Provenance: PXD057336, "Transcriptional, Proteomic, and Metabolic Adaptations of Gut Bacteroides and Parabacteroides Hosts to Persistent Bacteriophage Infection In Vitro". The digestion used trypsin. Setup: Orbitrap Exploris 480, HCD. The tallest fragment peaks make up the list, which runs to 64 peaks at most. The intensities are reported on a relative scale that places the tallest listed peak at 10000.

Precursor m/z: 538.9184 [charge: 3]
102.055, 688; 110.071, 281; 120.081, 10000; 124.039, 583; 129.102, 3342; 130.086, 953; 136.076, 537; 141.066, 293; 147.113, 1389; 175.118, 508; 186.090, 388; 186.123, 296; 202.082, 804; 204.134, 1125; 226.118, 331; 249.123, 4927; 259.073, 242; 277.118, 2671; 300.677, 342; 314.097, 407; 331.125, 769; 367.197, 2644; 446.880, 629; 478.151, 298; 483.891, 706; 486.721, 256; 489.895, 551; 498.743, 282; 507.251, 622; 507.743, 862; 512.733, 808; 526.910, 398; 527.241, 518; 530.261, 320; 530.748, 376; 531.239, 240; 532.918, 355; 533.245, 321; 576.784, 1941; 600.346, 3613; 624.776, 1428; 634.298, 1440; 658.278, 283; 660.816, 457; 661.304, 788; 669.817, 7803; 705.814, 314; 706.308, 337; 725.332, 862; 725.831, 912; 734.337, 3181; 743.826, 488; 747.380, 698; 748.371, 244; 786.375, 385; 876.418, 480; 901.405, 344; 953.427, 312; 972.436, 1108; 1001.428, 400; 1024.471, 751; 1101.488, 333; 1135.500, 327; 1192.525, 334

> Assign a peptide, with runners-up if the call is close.
1. FEADKAEREGDYGK | confident

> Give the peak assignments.
102.055	imm. E
120.081	imm. F
129.102	y1-H2O
130.086	y1-NH3
136.076	imm. Y
147.113	y1
186.123	y2-H2O
204.134	y2
249.123	a2
277.118	b2
367.197	y3
446.880	y12+++
489.895	y13+++
512.733	y9++
532.918	p-H2O+++
533.245	p-NH3+++
576.784	y10++
624.776	b11++
634.298	y11++
660.816	y12-H2O++
661.304	y12-NH3++
669.817	y12++
706.308	b12++
725.332	y13-H2O++
725.831	y13-NH3++
734.337	y13++
953.427	y8
1024.471	y9